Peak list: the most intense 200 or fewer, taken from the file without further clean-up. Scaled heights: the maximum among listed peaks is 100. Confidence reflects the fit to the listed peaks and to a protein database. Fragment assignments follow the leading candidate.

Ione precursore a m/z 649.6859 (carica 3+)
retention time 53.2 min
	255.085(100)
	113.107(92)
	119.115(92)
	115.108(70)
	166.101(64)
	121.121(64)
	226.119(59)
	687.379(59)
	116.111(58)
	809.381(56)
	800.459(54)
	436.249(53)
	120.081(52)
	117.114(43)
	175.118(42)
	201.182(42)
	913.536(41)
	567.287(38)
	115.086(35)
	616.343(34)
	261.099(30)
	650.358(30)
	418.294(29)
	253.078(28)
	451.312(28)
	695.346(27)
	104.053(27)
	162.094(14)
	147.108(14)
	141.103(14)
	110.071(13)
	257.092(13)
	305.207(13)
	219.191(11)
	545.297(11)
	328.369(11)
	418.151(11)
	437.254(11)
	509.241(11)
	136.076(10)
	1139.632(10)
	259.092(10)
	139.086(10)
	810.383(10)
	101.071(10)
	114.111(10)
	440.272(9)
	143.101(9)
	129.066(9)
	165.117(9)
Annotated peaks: 175.118 (y1), 545.297 (y4), 616.343 (y5), 687.379 (y6), 800.459 (y7), 913.536 (y8), 436.249 (b1), 567.287 (b2), 695.346 (b3), 809.381 (b4), 226.119 (int(PQ)), 101.071 (immonium Q), 104.053 (immonium M), 113.107 (tag reporter), 114.111 (tag reporter), 115.108 (tag reporter), 116.111 (tag reporter), 117.114 (tag reporter), 119.115 (tag reporter), 121.121 (tag reporter), 437.254 (b1 isotope), 810.383 (b4 isotope)
ID: [+304.2054]-MMQNPQILAALQER
ID confidence: confident
Formula: C76[13C]7H143N24[15N]O24S2
Mass error: -1.3 ppm
Backbone bonds with an ion: 10 of 13
Order taken from the database: P5-Q6, L11-E13

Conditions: The proteins had been digested by trypsin. The data come from Q Exactive.